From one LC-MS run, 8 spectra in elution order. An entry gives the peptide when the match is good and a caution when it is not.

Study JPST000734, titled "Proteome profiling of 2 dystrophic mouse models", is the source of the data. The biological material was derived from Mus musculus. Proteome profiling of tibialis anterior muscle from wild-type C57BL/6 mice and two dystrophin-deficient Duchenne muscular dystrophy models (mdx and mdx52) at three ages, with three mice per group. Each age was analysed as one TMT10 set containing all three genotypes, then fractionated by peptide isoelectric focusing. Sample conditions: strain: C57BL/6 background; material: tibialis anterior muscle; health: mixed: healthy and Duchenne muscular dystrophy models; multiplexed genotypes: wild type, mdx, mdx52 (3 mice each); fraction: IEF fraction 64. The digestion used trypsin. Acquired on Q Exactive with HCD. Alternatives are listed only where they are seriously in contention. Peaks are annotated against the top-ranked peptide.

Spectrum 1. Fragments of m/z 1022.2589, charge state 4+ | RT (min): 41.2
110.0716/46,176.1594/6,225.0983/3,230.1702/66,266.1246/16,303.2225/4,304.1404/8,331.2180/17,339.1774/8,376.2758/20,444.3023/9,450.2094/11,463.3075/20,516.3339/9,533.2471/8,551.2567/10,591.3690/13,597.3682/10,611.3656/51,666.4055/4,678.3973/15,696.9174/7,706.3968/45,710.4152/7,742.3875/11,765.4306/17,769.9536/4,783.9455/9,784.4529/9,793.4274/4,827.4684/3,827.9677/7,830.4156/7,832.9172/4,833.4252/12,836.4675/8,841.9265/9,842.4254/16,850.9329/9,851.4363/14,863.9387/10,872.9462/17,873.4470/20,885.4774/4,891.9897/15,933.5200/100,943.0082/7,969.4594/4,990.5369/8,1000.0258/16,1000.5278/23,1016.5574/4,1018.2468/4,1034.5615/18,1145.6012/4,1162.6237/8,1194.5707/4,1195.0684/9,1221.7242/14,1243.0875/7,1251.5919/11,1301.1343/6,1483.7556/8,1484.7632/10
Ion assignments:
  376.2758 y1 +K(+229.16)
  463.3075 y2 +S
  678.3973 y4 +SQ
  765.4306 y5 +S
  836.4675 y6 +A
  933.5200 y7 +P
  1034.5615 y8 +T
  1162.6237 y9 +Q
  742.3875 y12 2+ +PSH
  331.2180 b1 +(+229.16)-T
  444.3023 b2 +L
  591.3690 b3 +F
  706.3968 b4 +D
  793.4274 b5 +S
  1221.7242 b7 +AK(+229.16)
  611.3656 b7 2+
  710.4152 b9 2+ +PT
  783.9455 b10 2+ +F
  827.4684 b11 2+ +S
  891.9897 b12 2+ +E
  1000.0258 b14 2+ +TD
  1194.5707 b17 2+ +C(+57.02)ND
  1251.5919 b18 2+ +N
  1301.1343 b19 2+ +V
  1016.5574 y8-H2O
  1145.6012 y9-NH3
  1243.0875 b18-NH3 2+
  303.2225 a1
  225.0983 internal SH
  266.1246 internal HQ
  450.2094 internal PSHQ
  516.3339 internal SAK(+229.16)
  551.2567 internal PSHQT
  110.0716 Imm-H
  230.1702 intact tag
  784.4529 b10 2+ isotope
  827.9677 b11 2+ isotope
  1000.5278 b14 2+ isotope
  1195.0684 b17 2+ isotope
Best match: (+229.16)-TLFDSAK(+229.16)PTFSETDC(+57.02)NDNVPSHQTPASSQSK(+229.16) selected as M+2
Probability correct: 0.90
Alternatives: none in contention
Mods: a TMT 6/10/11-plex tag on the N-terminus, a TMT 6/10/11-plex tag on K7, carbamidomethylation on C15 and a TMT 6/10/11-plex tag on K31
Organism: Mus musculus
Order taken from the database: A6-K7, P8-T9, T13-D14, C15-D17, P20-H22, S28-Q29

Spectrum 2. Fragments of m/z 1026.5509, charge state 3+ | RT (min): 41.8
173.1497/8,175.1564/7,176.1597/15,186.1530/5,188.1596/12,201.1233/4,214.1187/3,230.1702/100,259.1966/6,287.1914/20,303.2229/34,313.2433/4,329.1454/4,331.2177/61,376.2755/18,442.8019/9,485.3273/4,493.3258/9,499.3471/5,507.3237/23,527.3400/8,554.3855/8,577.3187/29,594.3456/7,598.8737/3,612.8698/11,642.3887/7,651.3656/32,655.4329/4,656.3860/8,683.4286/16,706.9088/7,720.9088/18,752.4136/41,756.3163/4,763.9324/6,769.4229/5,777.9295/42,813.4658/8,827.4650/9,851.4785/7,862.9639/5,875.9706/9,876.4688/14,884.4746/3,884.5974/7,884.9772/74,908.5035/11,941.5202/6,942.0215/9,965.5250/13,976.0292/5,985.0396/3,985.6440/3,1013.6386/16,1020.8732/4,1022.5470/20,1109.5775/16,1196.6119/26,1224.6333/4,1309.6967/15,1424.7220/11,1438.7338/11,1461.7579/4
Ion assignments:
  376.2755 y1 +K(+229.16)
  594.3456 y2 +W(+31.99)
  651.3656 y3 +G
  752.4136 y4 +T
  851.4785 y5 +V
  908.5035 y6 +G
  965.5250 y7 +G
  1022.5470 y8 +G
  1109.5775 y9 +S
  1196.6119 y10 +S
  1309.6967 y11 +I
  1424.7220 y12 +D
  331.2177 b1 +(+229.16)-T
  527.3400 b3 +PV
  884.5974 b4 +K(+229.16)
  442.8019 b4 2+
  1013.6386 b5 +E
  507.3237 b5 2+
  612.8698 b7 2+ +PN
  656.3860 b8 2+ +S
  720.9088 b9 2+ +E
  777.9295 b10 2+ +N
  827.4650 b11 2+ +V
  884.9772 b12 2+ +D
  941.5202 b13 2+ +I
  985.0396 b14 2+ +S
  577.3187 y2-NH3
  769.4229 b10-NH3 2+
  875.9706 b12-H2O 2+
  876.4688 b12-NH3 2+
  976.0292 b14-H2O 2+
  303.2229 a1
  499.3471 a3
  985.6440 a5
  1020.8732 p-NH3 3+
  201.1233 internal IS
  214.1187 internal NV
  329.1454 internal NVD
  554.3855 internal PVK(+229.16)
  683.4286 internal PVK(+229.16)E
  230.1702 intact tag
  942.0215 b13 2+ isotope
Best match: (+229.16)-TPVK(+229.16)EPNSENVDISSGGGVTGW(+31.99)K(+229.16)
Probability correct: 0.90
Alternatives: none in contention
Mods: a TMT 6/10/11-plex tag on the N-terminus, a TMT 6/10/11-plex tag on K4, dioxidation on W22 and a TMT 6/10/11-plex tag on K23
Organism: Mus musculus
Order taken from the database: P2-V3, P6-N7

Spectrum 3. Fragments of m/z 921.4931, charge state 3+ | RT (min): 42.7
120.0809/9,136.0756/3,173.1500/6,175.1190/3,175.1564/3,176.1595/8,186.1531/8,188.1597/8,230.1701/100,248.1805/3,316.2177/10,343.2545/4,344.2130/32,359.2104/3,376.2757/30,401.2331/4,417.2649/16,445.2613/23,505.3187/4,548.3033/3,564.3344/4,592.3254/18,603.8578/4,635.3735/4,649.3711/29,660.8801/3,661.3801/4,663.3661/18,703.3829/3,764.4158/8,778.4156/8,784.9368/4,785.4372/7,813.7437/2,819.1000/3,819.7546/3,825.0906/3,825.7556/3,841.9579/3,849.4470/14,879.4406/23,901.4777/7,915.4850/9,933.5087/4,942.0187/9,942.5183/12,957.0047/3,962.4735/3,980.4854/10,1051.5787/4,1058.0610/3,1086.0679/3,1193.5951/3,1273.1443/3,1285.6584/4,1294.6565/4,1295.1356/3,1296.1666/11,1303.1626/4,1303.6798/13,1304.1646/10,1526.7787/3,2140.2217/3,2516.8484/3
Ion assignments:
  376.2757 y1 +K(+229.16)
  505.3187 y2 +E
  649.3711 y4 +GS
  778.4156 y5 +E
  849.4470 y6 +A
  603.8578 y7 2+ +K(+229.16)
  660.8801 y8 2+ +N
  784.9368 y10 2+ +FT
  841.9579 y11 2+ +N
  942.0187 y13 2+ +TV
  344.2130 b1 +(+229.16)-N
  445.2613 b2 +T
  592.3254 b3 +F
  663.3661 b4 +A
  764.4158 b5 +T
  879.4406 b6 +D
  980.4854 b7 +T
  1193.5951 b9 +VN
  957.0047 b13 2+
  933.5087 y13-NH3 2+
  962.4735 b7-H2O
  316.2177 a1
  417.2649 a2
  564.3344 a3
  635.3735 a4
  915.4850 p-NH3 3+
  120.0809 Imm-F
  230.1701 intact tag
  661.3801 y8 2+ isotope
  785.4372 y10 2+ isotope
  942.5183 y13 2+ isotope
Best match: (+229.16)-NTFATDTVNFTNK(+229.16)AEGSEK(+229.16) selected as M+1
Probability correct: 0.99
Alternatives: none in contention
Mods: a TMT 6/10/11-plex tag on the N-terminus, a TMT 6/10/11-plex tag on K13 and a TMT 6/10/11-plex tag on K19
Organism: Mus musculus
Order taken from the database: F10-T11, G16-S17

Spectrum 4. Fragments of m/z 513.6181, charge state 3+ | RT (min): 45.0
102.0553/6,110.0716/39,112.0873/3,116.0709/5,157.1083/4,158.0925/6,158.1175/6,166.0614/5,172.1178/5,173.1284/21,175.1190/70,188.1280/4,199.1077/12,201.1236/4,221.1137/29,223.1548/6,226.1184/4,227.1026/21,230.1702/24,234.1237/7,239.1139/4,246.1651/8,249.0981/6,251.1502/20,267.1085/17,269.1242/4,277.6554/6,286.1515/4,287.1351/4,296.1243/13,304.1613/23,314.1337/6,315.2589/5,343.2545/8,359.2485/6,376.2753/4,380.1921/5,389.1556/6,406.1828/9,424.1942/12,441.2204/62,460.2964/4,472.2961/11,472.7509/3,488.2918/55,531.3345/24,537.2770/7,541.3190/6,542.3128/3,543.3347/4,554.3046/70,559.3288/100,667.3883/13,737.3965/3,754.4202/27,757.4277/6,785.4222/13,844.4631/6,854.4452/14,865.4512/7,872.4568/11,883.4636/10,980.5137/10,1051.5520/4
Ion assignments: none
Best match: unknown

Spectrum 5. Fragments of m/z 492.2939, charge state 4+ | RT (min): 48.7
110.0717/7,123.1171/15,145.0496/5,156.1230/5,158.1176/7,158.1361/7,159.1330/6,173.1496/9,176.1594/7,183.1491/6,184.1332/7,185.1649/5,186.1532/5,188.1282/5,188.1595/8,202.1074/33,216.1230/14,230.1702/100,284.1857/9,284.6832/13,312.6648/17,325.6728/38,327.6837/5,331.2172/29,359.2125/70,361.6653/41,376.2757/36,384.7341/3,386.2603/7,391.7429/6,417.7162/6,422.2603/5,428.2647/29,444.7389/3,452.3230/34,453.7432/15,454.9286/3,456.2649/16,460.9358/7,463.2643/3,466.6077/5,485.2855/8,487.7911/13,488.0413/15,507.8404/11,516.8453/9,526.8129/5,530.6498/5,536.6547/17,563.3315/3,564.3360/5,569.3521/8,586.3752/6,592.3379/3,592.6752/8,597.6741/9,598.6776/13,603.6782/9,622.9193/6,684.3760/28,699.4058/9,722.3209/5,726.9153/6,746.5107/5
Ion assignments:
  376.2757 y1 +K(+229.16)
  452.3230 y4 2+ +GIK(+229.16)
  516.8453 y5 2+ +E
  622.9193 y7 2+ +IV
  699.4058 y8 2+ +D(+37.95)
  466.6077 y8 3+
  536.6547 y10 3+ +PI
  359.2125 b1 +(+229.16)-E
  456.2649 b2 +P
  569.3521 b3 +I
  722.3209 b4 +D(+37.95)
  507.8404 y5-H2O 2+
  331.2172 a1
  428.2647 a2
  487.7911 p-H2O 4+
  488.0413 p-NH3 4+
  230.1702 intact tag
Best match: (+229.16)-EPIDIVEGIK(+229.16)K(+229.16) with a calcium ion in place of two protons (+37.947 Da); the site is not settled
Probability correct: 0.90
Alternatives: none in contention
Organism: Mus musculus

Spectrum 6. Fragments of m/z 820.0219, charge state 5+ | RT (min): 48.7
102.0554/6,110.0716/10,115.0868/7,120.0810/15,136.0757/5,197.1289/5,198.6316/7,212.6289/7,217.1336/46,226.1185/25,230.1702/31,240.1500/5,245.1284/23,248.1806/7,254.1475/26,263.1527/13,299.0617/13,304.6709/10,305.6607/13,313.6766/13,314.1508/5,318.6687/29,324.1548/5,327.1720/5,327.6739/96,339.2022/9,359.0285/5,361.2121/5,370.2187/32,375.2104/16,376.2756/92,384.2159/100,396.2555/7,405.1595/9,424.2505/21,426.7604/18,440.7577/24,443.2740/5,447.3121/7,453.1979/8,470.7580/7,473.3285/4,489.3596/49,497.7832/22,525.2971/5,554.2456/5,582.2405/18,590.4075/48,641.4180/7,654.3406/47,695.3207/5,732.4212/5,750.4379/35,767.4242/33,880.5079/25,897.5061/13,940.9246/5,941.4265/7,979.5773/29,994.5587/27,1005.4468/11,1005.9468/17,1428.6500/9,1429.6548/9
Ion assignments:
  376.2756 y1 +K(+229.16)
  489.3596 y2 +L
  590.4075 y3 +T
  750.4379 y4 +C(+57.02)
  897.5061 y5 +F
  994.5587 y6 +P
  497.7832 y6 2+
  424.2505 b2 +(+229.16)-GH
  212.6289 b2 2+
  525.2971 b3 +T
  263.1527 b3 2+
  654.3406 b4 +E
  327.6739 b4 2+
  767.4242 b5 +I
  384.2159 b5 2+
  880.5079 b6 +I
  440.7577 b6 2+
  979.5773 b7 +V
  732.4212 y4-H2O
  254.1475 b3-H2O 2+
  318.6687 b4-H2O 2+
  375.2104 b5-H2O 2+
  396.2555 a2
  197.1289 internal VP
  217.1336 internal PF-CO
  226.1185 internal PQ
  245.1284 internal PF
  324.1548 internal PPE
  339.2022 internal PQL
  405.1595 internal PFC(+57.02)
  453.1979 internal PPEE
  582.2405 internal PPEEE
  695.3207 internal PPEEEI
  102.0554 Imm-E
  110.0716 Imm-H
  120.0810 Imm-F
  136.0757 Imm-Y
  230.1702 intact tag
Best match: (+229.16)-GHTEIIVPQLTESYN(+0.98)SHRDPPEEEIPFC(+57.02)TLK(+229.16)
Probability correct: 0.45
Alternatives: (+229.16)-GHTEIIVPQLTESYNSHRDPPEEEIPFC(+57.02)TLK(+229.16) selected as M+1, probability 0.25; (+229.16)-GHTEIIVPQ(+0.98)LTESYNSHRDPPEEEIPFC(+57.02)TLK(+229.16), probability 0.10; none of these, probability 0.20
Organism: Mus musculus

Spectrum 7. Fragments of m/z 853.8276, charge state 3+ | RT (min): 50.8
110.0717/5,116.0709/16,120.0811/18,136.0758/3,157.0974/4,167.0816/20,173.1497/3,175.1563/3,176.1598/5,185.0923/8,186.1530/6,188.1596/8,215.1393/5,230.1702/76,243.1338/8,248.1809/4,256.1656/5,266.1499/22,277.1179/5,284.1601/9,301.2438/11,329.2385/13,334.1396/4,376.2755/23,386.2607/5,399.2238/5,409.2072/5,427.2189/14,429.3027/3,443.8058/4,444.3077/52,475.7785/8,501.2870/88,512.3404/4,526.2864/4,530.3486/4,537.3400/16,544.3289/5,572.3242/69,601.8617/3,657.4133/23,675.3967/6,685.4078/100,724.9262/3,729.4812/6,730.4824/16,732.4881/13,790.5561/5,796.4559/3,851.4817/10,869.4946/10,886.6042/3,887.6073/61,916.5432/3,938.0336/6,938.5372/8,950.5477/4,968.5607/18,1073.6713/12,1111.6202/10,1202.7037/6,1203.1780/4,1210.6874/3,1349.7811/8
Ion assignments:
  376.2755 y1 +K(+229.16)
  790.5561 y3 +GK(+229.16)
  887.6073 y4 +P
  444.3077 y4 2+
  1073.6713 y6 +GE
  537.3400 y6 2+
  1202.7037 y7 +E
  601.8617 y7 2+
  1349.7811 y8 +F
  675.3967 y8 2+
  724.9262 y9 2+ +V
  796.4559 y10 2+ +E(+14.02)
  938.0336 y13 2+ +PSV
  329.2385 b1 +(+229.16)-V
  386.2607 b2 +G
  501.2870 b3 +D
  572.3242 b4 +A
  685.4078 b5 +I
  869.4946 b7 +PS
  968.5607 b8 +V
  1111.6202 b9 +E(+14.02)
  1210.6874 b10 +V
  851.4817 b7-H2O
  950.5477 b8-H2O
  301.2438 a1
  544.3289 a4
  657.4133 a5
  157.0974 internal PS-CO
  167.0816 internal PS-H2O
  185.0923 internal PS
  215.1393 internal VE(+14.02)-CO
  243.1338 internal VE(+14.02)
  266.1499 internal PSV-H2O
  277.1179 internal FE
  284.1601 internal PSV
  334.1396 internal FEG
  427.2189 internal PSVE(+14.02)
  512.3404 internal PGK(+229.16)
  526.2864 internal PSVE(+14.02)V
  120.0811 Imm-F
  230.1702 intact tag
  938.5372 y13 2+ isotope
Best match: (+229.16)-VGDAIPSVE(+14.02)VFEGEPGK(+229.16)K(+229.16)
Probability correct: 0.90
Alternatives: none in contention
Mods: a TMT 6/10/11-plex tag on the N-terminus, methylation on E9, a TMT 6/10/11-plex tag on K17 and a TMT 6/10/11-plex tag on K18
Organism: Mus musculus
Order taken from the database: P6-S7, G13-E14, G16-K17

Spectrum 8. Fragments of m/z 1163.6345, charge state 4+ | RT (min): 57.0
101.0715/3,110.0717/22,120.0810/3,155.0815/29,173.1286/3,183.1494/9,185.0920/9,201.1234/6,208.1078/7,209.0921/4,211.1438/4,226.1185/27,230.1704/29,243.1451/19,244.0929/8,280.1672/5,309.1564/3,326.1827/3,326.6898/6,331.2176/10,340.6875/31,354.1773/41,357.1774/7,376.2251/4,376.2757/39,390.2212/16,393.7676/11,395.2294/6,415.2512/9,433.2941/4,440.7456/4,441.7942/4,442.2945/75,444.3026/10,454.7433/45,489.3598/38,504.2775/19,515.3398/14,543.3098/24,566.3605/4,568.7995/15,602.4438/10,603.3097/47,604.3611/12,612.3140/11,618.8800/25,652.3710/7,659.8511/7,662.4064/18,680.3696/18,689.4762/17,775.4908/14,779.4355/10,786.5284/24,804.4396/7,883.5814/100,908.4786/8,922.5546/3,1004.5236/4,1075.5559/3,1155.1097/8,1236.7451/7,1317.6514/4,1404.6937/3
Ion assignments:
  376.2757 y1 +K(+229.16)
  489.3598 y2 +L
  602.4438 y3 +I
  689.4762 y4 +S
  786.5284 y5 +P
  393.7676 y5 2+
  883.5814 y6 +P
  442.2945 y6 2+
  1236.7451 y10
  618.8800 y10 2+
  415.2512 b2 +(+229.16)-NA
  543.3098 b3 +Q
  680.3696 b4 +H
  340.6875 b4 2+
  779.4355 b5 +V
  390.2212 b5 2+
  908.4786 b6 +E
  454.7433 b6 2+
  504.2775 b7 2+ +V
  568.7995 b8 2+ +E
  612.3140 b9 2+ +S
  603.3097 b9-H2O 2+
  659.8511 b10-H2O 2+
  652.3710 a4
  155.0815 internal PG
  173.1286 internal SI-CO
  183.1494 internal IP-CO
  185.0920 internal PS
  201.1234 internal SI
  211.1438 internal IP
  226.1185 internal QP
  244.0929 internal QD
  354.1773 internal PGAQ
  357.1774 internal IQD
  395.2294 internal PPSI
  101.0715 Imm-Q
  110.0717 Imm-H
  230.1704 intact tag
Best match: (+229.16)-NAQHVEVESIPLPDM(+15.99)PHAPSN(+0.98)ILIQDIPLPGAQPPSILK(+229.16)
Probability correct: 0.60
Alternatives: (+229.16)-NAQHVEVESIPLPDM(+15.99)PHAPSNILIQ(+0.98)DIPLPGAQPPSILK(+229.16), probability 0.15; (+229.16)-NAQHVEVESIPLPDM(+15.99)PHAPSNILIQDIPLPGAQPPSILK(+229.16) selected as M+1, probability 0.05; none of these, probability 0.20
A deamidated peptide is hard to tell from a heavier isotope of the unmodified one.
Organism: Mus musculus